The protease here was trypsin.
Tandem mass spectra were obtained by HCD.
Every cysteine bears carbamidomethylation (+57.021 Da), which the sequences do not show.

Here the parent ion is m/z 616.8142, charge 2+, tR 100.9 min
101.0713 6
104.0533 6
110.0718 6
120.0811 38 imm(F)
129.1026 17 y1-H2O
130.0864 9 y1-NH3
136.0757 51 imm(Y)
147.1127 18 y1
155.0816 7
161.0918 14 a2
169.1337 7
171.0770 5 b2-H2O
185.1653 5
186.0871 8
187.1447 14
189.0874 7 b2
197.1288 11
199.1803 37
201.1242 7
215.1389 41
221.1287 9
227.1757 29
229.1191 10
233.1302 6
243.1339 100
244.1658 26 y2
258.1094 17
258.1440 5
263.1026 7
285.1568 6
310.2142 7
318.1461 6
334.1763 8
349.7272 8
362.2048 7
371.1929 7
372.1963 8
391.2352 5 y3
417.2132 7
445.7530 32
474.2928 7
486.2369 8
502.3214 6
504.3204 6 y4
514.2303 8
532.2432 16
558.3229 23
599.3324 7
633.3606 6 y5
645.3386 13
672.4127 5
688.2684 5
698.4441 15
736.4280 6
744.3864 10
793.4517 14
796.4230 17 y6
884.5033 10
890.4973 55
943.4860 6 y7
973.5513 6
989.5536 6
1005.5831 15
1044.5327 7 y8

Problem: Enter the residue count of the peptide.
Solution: A total of 10 residues.

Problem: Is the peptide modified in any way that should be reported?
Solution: Nope.

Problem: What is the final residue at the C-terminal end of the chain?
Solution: Lysine, i.e. K.

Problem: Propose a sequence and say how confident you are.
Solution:
1. TSTFYELFPK [99%]

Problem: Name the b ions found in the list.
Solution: b2.

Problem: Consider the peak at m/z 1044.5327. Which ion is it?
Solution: That's y8 at m/z 1044.5327, in other words the last 8 residues (TFYELFPK), charge 1+.

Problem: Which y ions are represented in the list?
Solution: y1, y2, y3, y4, y5, y6, y7 and y8.